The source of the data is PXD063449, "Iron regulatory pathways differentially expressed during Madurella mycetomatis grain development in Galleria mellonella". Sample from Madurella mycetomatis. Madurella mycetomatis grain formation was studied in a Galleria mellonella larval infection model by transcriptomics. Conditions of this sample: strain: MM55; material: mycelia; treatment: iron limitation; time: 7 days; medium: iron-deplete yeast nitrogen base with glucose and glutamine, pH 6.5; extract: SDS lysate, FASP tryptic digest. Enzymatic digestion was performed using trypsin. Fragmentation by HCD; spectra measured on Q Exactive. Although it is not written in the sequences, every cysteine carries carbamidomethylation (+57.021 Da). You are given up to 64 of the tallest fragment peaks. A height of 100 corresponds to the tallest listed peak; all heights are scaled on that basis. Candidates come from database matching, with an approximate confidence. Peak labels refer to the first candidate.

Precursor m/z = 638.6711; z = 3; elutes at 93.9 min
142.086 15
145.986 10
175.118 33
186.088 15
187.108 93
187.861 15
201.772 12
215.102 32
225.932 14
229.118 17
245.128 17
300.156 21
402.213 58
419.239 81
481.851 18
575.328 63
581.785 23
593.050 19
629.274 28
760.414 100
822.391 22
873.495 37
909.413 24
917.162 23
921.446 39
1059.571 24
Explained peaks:
y1 +R 175.12
y3 +PF 419.24
y5 +GV 575.33
y7 +GQ 760.41
y8 +I 873.50
y10 +AD 1059.57
b2 +DV 215.10
b6 629.27
y3-NH3 402.21
a2 187.11
internal-GQ 186.09
internal-VE 229.12
internal-PF 245.13
internal-LAD 300.16
Proposed peptide: DVEGDLLLADIGQGVPFR
Assignment confidence: strong
Calculated mass: 1912.9894 Da
Source protein: 18S rRNA (Guanine(1575)-N(7))-methyltransferase (MMYC01_208190, A0A175VU51)
Taxon: Madurella mycetomatis
Measured neutral mass: 1912.991 Da
Residues whose order the peaks leave open: D1-V2, E3-L6, A9-D10, G12-Q13, G14-V15, P16-F17